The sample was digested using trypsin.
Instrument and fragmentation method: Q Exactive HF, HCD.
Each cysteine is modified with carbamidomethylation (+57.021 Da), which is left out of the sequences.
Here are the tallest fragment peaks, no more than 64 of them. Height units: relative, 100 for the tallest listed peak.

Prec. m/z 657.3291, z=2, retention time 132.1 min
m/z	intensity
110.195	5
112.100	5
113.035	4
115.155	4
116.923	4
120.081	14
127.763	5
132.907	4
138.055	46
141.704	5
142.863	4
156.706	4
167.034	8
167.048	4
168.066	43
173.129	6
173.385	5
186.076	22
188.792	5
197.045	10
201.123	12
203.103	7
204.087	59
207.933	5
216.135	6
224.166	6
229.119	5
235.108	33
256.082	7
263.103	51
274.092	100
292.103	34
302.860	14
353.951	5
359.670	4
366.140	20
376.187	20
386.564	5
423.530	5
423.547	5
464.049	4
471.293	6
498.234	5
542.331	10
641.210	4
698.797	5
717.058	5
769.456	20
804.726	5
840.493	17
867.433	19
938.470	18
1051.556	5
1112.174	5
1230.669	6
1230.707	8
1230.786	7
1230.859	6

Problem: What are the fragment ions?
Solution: 120.081 (imm F), 216.135 (y2-H3PO4), 235.108 (a2), 263.103 (b2), 376.187 (b3), 471.293 (y5-H3PO4), 498.234 (y4), 542.331 (y6-H3PO4), 769.456 (y9-H3PO4), 840.493 (y10-H3PO4), 867.433 (y9), 938.470 (y10), 1051.556 (y11)

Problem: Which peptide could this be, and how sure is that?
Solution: DFLAGGIAAAIS(+79.97)K (0.99)

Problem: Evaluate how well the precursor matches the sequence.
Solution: A theoretical m/z of 657.3287 puts the error at +0.6 ppm.

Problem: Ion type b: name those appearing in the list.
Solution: b2 and b3.

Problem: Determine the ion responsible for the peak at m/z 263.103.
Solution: That peak, m/z 263.103, is b2: the first 2 residues (DF), charge 1+.